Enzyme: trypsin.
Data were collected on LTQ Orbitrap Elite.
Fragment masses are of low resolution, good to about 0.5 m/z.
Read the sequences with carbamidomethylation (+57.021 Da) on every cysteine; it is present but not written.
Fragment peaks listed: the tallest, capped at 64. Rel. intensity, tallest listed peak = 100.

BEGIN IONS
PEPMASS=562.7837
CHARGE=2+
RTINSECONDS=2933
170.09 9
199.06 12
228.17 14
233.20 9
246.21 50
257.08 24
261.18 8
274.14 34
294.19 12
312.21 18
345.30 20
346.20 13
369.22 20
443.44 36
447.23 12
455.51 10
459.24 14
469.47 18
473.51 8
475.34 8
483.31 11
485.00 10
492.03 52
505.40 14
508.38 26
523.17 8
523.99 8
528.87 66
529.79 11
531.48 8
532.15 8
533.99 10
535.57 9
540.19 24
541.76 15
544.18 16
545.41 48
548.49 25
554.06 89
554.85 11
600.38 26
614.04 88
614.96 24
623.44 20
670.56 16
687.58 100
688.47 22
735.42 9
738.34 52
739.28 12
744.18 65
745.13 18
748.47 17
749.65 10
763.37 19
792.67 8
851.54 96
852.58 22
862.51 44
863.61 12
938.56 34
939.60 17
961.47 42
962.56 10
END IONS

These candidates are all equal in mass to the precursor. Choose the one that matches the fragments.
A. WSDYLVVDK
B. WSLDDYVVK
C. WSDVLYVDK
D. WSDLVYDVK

B: WSLDDYVVK.

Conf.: 0.99
Peak labels: 345.30 y3; 508.38 y4; 623.44 y5; 312.21 y5^2; 738.34 y6; 851.54 y7; 938.56 y8; 274.14 b2; 228.17 y2-H2O; 369.22 b3-H2O; 246.21 y2 or a2; 554.06 prec-H2O^2; 739.28 y6 13C; 852.58 y7 13C; 939.60 y8 13C